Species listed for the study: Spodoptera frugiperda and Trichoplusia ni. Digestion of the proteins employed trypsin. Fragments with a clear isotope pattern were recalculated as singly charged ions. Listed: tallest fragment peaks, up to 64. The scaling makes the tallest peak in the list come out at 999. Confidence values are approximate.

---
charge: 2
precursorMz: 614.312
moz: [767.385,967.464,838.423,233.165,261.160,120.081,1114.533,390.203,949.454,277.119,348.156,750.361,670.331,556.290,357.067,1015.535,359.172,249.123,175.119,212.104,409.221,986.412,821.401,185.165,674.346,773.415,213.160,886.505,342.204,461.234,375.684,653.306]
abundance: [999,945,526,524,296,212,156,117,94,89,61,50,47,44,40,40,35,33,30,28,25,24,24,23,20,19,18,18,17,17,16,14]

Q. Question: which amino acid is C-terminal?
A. Arginine, symbol R.

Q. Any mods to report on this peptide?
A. No, there is none to report.

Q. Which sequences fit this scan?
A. {"LFEAPNFFSR": "99%"}

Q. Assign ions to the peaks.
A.
767.385 y6
967.464 y8
838.423 y7
233.165 a2
261.160 b2
120.081 Imm-F
1114.533 y9
390.203 b3
949.454 b8-NH3
277.119 FE internal
348.156 FEA internal
750.361 y6-NH3
670.331 y5
556.290 y4
359.172 PNF internal
249.123 FE-CO internal
175.119 y1
212.104 PN internal
409.221 y3
821.401 y7-NH3
461.234 b4
375.684 y6-NH3^2
653.306 y5-NH3

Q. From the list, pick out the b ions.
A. b2, b3 and b4.